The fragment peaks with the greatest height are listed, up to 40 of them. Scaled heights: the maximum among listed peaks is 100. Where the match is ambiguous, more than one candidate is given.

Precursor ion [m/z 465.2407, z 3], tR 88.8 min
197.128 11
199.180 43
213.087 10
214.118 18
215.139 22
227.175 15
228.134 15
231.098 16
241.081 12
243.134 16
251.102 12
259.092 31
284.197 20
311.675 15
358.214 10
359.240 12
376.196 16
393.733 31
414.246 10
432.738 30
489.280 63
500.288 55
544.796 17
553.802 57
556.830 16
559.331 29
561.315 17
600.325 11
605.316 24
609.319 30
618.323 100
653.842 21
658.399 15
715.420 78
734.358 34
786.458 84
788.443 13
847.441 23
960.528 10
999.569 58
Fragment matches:
| m/z | ion |
|---|---|
| 618.323 | y9^2 |
| 489.280 | y7^2 |
| 553.802 | y8^2 |
| 734.358 | y5-NH3 |
| 609.319 | y9-H2O^2 |
| 432.738 | y6^2 |
| 605.316 | y4-NH3 |
| 847.441 | y6-NH3 |
| 653.842 | y10^2 |
| 544.796 | y8-H2O^2 |
| 376.196 | y5^2 |
| 311.675 | y4^2 |
| 960.528 | y7-NH3 |
Possible identities:
#1 SAEELLEQYRR (99%)
Mods: none | Error: +0.4 ppm | Matched intensity: 39% | Neutral mass: 1392.700 Da | Stretches of unproven order: Q8-R11
Apparently also in the isolation window: AVIIGGVAGVNAAKR, 3+, precursor 465.95. Ions: b3 284.197, y5 559.331, y6 658.399, y7 715.420, y8 786.458, y11 999.569

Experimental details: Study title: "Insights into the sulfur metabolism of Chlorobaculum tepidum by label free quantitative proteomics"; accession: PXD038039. The sample material stems from Chlorobaculum tepidum TLS. Sample conditions: material: whole cell lysate; time: 40 hours post incubation. The protein sample was treated with trypsin for digestion. Tandem mass spectra were obtained by HCD.